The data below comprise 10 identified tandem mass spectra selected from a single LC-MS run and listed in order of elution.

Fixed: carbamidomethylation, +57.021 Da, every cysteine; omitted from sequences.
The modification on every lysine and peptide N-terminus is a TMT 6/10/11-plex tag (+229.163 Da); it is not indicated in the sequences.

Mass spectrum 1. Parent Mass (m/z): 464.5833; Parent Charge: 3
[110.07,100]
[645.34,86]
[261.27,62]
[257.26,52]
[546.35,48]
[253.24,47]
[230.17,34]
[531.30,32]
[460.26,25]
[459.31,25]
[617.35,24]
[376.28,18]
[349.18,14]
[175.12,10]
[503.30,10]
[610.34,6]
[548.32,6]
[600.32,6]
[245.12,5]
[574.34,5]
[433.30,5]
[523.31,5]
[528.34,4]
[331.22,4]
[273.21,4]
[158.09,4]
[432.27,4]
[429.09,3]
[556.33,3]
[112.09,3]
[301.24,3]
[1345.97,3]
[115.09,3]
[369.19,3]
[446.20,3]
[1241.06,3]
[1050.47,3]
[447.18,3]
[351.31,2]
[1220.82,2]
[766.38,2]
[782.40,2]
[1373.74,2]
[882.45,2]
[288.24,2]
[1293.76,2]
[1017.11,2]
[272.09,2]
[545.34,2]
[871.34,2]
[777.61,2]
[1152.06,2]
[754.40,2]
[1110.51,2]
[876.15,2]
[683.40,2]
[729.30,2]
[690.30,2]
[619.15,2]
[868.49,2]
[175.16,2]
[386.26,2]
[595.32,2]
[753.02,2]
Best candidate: TEANHSM(ox)K [0.99]
Molecular formula: C52[13C]8H100N14[15N]2O19S | Precursor mass error: +0.0 ppm | Protein: Large ribosomal subunit protein eL24 (MGAL_10B009541, A0A8B6C757) | Residues: 36-43 | Species: Mytilus galloprovincialis | Measured neutral mass: 1390.728 Da
Peak assignments: 110.07 H immonium; 230.17 whole tag; 331.22 b1; 376.28 y1; 432.27 a2; 459.31 y2-CH4SO; 460.26 b2; 503.30 a3; 523.31 y2; 531.30 b3; 546.35 y3-CH4SO; 610.34 y3; 617.35 a4; 645.34 b4; 683.40 y4-CH4SO; 754.40 a5; 782.40 b5; 868.49 y6-CH4SO

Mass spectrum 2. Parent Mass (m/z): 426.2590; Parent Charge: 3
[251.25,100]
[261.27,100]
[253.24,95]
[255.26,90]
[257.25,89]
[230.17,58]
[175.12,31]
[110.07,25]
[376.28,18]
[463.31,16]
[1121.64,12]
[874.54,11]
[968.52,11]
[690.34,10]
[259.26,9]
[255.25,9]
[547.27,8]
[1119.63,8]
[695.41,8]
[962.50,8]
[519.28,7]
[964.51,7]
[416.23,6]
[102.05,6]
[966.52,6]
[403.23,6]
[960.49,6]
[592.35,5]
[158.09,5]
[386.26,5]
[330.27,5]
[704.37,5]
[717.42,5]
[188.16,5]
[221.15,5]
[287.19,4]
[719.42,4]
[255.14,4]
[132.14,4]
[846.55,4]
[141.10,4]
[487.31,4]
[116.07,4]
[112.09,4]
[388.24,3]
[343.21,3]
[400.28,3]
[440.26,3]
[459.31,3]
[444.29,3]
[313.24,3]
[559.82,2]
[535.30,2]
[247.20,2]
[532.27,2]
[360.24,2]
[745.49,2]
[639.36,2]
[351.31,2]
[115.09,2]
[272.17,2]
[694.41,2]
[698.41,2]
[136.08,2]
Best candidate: KSAEVER [0.90]
Molecular formula: C49[13C]8H99N13[15N]2O17 | Precursor mass error: -0.1 ppm | Protein: Centriolin (MGAL_10B019106, A0A8B6DEI8) | Residues: 2009-2015 | Species: Mytilus galloprovincialis | Measured neutral mass: 1275.755 Da
Peak assignments: 102.05 E immonium; 112.09 R-NH3 immonium; 158.09 y1-NH3; 175.12 y1; 230.17 whole tag; 403.23 y3; 487.31 b5++; 532.27 y4; 690.34 y6; 745.49 b3; 874.54 b4

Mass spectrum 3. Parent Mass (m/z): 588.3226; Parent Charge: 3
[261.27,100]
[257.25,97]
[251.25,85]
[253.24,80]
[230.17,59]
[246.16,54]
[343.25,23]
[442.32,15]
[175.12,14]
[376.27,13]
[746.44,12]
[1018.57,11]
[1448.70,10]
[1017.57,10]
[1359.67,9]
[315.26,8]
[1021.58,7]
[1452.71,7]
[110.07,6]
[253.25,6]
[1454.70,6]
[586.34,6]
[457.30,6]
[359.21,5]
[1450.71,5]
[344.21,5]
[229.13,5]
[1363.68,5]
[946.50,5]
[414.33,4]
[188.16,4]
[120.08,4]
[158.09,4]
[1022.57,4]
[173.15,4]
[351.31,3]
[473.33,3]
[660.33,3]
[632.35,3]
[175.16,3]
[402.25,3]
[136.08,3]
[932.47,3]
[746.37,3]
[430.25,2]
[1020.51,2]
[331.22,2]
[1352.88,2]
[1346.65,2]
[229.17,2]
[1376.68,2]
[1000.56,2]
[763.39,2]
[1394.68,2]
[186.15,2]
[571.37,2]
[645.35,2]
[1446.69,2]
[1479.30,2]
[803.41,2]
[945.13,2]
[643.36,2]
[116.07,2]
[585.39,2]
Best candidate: NLECKGEIDAR [0.90]
Molecular formula: C68[13C]8H129N19[15N]2O24S | Precursor mass error: +0.6 ppm | Protein: Spectrin alpha (MGAL_10B045158, A0A8B6D810) | Residues: 406-416 | Species: Mytilus galloprovincialis | Measured neutral mass: 1761.946 Da
Peak assignments: 158.09 y1-NH3; 175.12 y1; 229.13 y2-NH3; 230.17 whole tag; 246.16 y2; 344.21 b1; 457.30 b2; 586.34 b3; 645.35 b7++; 660.33 y6; 746.37 b4; 1000.56 y7-NH3

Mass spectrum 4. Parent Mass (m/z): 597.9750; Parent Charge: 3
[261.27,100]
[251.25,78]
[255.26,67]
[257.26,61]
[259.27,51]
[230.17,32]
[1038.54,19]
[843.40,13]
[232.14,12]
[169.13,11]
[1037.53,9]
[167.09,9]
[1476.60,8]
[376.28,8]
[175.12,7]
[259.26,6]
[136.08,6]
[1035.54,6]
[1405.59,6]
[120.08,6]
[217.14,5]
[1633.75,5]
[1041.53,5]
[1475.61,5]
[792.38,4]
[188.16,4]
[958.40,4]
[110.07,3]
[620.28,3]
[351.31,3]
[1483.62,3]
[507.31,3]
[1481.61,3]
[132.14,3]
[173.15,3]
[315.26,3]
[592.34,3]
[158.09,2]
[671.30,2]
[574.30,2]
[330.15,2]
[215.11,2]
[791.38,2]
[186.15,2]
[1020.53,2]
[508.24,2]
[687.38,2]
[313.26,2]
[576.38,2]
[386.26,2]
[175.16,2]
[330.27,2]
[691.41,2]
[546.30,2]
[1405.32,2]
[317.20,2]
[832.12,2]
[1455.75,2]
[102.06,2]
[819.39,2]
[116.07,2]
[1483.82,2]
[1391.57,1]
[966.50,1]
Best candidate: SCKDATYFEGR [0.90]
Molecular formula: C72[13C]8H124N18[15N]2O24S | Precursor mass error: +0.3 ppm | Protein: Phenylalanyl-tRNA synthetase beta chain (MGAL_10B012203, A0A8B6DZJ3) | Residues: 257-267 | Species: Mytilus galloprovincialis | Measured neutral mass: 1790.903 Da
Peak assignments: 102.06 E immonium; 120.08 F immonium; 136.08 Y immonium; 158.09 y1-NH3; 175.12 y1; 215.11 y2-NH3; 230.17 whole tag; 232.14 y2; 317.20 b1; 508.24 y4; 671.30 y5; 843.40 y7

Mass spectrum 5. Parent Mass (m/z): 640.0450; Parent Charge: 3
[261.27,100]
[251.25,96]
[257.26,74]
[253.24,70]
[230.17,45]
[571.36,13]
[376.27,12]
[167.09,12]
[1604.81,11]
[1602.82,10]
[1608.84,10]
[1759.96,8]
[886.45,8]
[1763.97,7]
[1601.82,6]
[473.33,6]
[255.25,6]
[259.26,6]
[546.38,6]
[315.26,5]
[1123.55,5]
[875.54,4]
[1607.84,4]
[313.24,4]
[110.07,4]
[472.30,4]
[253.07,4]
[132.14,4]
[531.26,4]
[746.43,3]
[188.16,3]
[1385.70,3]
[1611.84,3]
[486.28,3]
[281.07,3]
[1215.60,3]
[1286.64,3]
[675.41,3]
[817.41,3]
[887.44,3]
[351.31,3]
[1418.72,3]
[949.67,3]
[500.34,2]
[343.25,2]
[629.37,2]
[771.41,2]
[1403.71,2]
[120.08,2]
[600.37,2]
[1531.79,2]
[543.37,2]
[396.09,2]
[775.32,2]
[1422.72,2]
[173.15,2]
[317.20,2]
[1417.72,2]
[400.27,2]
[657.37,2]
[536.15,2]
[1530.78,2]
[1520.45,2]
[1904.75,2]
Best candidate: LGQENDKEAVK [0.90]
Molecular formula: C75[13C]12H147N18[15N]3O26 | Precursor mass error: -0.4 ppm | Measured neutral mass: 1917.113 Da
Peak assignments: 230.17 whole tag; 315.26 a1; 343.25 b1; 376.27 y1; 400.27 b2; 500.34 a3; 546.38 y3; 629.37 a4; 657.37 b4; 675.41 y4; 771.41 b5; 886.45 b6

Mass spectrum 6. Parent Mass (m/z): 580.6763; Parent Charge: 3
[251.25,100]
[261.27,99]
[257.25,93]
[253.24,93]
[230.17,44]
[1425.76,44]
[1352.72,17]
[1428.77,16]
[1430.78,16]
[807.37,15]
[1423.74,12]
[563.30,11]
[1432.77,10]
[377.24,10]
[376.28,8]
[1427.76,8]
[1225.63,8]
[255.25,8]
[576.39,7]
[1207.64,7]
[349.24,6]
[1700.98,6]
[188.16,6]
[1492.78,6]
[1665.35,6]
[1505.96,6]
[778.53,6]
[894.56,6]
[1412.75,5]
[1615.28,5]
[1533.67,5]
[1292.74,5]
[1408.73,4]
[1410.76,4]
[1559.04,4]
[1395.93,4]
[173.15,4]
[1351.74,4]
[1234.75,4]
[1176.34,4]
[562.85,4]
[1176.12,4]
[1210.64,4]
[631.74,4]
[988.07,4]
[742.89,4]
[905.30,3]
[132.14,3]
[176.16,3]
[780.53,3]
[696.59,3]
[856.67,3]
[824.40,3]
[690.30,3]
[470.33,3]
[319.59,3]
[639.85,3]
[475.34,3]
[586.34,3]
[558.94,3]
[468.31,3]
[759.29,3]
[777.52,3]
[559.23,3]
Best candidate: FADEDKTVK [0.90]
Molecular formula: C70[13C]12H133N14[15N]3O23 | Precursor mass error: -0.2 ppm | Protein: Endoplasmic reticulum chaperone BIP (MGAL_10B043700, A0A8B6DZ82) | Residues: 598-606 | Species: Mytilus galloprovincialis | Measured neutral mass: 1739.007 Da
Peak assignments: 230.17 whole tag; 349.24 a1; 376.28 y1; 377.24 b1; 475.34 y2; 563.30 b3; 576.39 y3; 807.37 b5; 1292.74 y7

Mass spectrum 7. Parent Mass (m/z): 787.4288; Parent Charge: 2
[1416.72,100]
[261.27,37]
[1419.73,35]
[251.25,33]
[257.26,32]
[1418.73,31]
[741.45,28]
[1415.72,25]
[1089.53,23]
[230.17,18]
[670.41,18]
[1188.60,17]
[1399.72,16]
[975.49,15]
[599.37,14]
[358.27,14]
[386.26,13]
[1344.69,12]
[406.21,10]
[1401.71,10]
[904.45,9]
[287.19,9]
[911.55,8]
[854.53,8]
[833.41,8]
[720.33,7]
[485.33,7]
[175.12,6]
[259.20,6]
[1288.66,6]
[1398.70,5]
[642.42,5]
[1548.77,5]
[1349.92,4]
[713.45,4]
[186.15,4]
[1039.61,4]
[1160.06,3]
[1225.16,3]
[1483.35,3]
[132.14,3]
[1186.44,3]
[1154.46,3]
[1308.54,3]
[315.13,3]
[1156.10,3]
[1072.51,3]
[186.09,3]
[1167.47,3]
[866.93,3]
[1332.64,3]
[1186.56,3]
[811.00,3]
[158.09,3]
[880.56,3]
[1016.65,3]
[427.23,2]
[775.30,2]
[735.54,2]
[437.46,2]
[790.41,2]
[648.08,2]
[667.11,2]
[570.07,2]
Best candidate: GVVNAALGQESGSR [0.99]
Molecular formula: C62[13C]4H113N20[15N]O23 | Precursor mass error: +0.5 ppm | Measured neutral mass: 1572.843 Da
Peak assignments: 158.09 y1-NH3; 175.12 y1; 230.17 whole tag; 259.20 a1; 287.19 b1; 315.13 int(GQE); 358.27 a2; 386.26 b2; 406.21 y4; 485.33 b3; 599.37 b4; 642.42 a5; 670.41 b5; 713.45 a6; 720.33 y7; 741.45 b6; 833.41 y8; 854.53 b7; 904.45 y9; 911.55 b8; 975.49 y10; 1039.61 b9; 1072.51 y11-NH3; 1089.53 y11; 1188.60 y12

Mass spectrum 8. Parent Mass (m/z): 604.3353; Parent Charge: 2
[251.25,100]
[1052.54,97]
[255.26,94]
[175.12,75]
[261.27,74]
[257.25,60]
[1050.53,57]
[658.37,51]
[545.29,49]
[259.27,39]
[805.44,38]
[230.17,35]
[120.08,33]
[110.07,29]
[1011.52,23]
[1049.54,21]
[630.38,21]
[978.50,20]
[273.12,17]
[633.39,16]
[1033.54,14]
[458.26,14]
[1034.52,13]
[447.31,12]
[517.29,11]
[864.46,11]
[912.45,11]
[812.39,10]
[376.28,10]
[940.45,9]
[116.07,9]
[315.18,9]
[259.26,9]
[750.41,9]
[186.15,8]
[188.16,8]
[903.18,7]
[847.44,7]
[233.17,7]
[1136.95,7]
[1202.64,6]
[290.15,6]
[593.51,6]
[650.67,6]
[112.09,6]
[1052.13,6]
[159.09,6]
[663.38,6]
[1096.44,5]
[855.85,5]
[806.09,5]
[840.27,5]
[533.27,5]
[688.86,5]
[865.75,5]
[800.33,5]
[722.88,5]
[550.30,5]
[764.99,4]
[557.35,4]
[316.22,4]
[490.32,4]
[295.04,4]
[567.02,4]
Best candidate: NNSIFIDR [0.99]
Molecular formula: C50[13C]4H87N14[15N]O16 | Precursor mass error: +0.1 ppm | Measured neutral mass: 1206.656 Da
Peak assignments: 112.09 R-NH3 immonium; 120.08 F immonium; 175.12 y1; 230.17 whole tag; 273.12 y2-NH3; 290.15 y2; 316.22 a1; 458.26 b2; 517.29 a3; 533.27 y4-NH3; 545.29 b3; 550.30 y4; 630.38 a4; 658.37 b4; 663.38 y5; 750.41 y6; 805.44 b5; 847.44 y7-NH3; 864.46 y7

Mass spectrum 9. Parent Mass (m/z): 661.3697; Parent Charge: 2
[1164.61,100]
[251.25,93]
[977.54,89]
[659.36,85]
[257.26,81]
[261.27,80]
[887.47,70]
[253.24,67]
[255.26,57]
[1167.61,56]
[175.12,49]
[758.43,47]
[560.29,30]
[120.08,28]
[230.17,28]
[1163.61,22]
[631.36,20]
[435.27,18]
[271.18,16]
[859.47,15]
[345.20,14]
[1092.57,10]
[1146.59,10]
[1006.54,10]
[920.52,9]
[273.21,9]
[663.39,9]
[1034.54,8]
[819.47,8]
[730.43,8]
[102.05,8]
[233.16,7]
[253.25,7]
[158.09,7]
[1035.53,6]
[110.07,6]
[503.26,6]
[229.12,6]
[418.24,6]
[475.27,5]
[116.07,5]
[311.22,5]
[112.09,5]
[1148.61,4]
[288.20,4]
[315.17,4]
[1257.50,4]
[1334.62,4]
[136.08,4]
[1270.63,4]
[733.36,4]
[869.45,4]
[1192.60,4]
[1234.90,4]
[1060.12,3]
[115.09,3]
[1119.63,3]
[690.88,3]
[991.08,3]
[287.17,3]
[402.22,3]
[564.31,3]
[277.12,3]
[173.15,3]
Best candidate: DGTGVVEFLR [0.99]
Molecular formula: C56[13C]4H97N14[15N]O18 | Precursor mass error: +0.6 ppm | Measured neutral mass: 1320.725 Da
Peak assignments: 102.05 E immonium; 112.09 R-NH3 immonium; 120.08 F immonium; 158.09 y1-NH3; 175.12 y1; 230.17 whole tag; 271.18 y2-NH3; 288.20 y2; 315.17 int(GTGV); 345.20 b1; 402.22 b2; 418.24 y3-NH3; 435.27 y3; 475.27 a3; 503.26 b3; 560.29 b4; 564.31 y4; 631.36 a5; 659.36 b5; 663.39 y5; 730.43 a6; 758.43 b6; 819.47 y7; 859.47 a7; 869.45 b7-H2O; 887.47 b7; 920.52 y8; 977.54 y9; 1006.54 a8; 1034.54 b8

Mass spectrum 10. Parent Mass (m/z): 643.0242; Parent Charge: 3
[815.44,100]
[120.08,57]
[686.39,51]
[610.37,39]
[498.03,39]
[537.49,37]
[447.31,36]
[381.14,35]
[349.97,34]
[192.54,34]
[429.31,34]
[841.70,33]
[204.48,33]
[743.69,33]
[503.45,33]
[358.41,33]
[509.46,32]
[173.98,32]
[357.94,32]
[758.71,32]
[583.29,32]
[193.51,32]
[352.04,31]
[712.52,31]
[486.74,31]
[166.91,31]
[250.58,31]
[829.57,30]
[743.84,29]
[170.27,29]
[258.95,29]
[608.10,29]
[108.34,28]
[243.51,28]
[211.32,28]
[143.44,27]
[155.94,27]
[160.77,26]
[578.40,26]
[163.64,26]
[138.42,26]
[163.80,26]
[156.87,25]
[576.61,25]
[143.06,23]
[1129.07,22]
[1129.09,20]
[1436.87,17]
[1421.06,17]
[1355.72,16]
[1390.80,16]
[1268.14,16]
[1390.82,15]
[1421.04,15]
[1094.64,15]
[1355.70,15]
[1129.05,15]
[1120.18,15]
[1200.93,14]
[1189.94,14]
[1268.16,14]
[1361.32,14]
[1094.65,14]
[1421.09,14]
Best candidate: LDIDEFQNLYAK [0.90]
Molecular formula: C83[13C]8H141N17[15N]2O26 | Precursor mass error: +0.2 ppm | Protein: Plastin-3 (MGAL_10B016256, A0A8B6C763) | Residues: 68-79 | Species: Mytilus galloprovincialis | Measured neutral mass: 1926.051 Da
Peak assignments: 120.08 F immonium; 447.31 y2; 610.37 y3; 686.39 b4; 815.44 b5

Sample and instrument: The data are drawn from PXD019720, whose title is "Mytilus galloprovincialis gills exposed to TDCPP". Derived from Mytilus galloprovincialis. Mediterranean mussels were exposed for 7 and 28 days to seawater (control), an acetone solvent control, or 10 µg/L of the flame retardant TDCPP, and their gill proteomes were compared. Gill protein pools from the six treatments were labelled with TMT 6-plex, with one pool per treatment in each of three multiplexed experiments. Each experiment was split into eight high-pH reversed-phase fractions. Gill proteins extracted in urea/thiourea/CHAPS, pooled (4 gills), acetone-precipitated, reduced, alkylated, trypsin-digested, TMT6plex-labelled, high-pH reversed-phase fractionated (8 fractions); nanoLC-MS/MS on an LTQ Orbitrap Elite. Recorded for this sample: run type: fraction series; material: gills; mixed conditions: control, solvent control (acetone) and TDCPP 10 µg/L at 7 and 28 days; extract: high pH reversed-phase peptide fraction; fraction: fraction 4. The proteins had been digested by trypsin. The instrument in this experiment was LTQ Orbitrap Elite.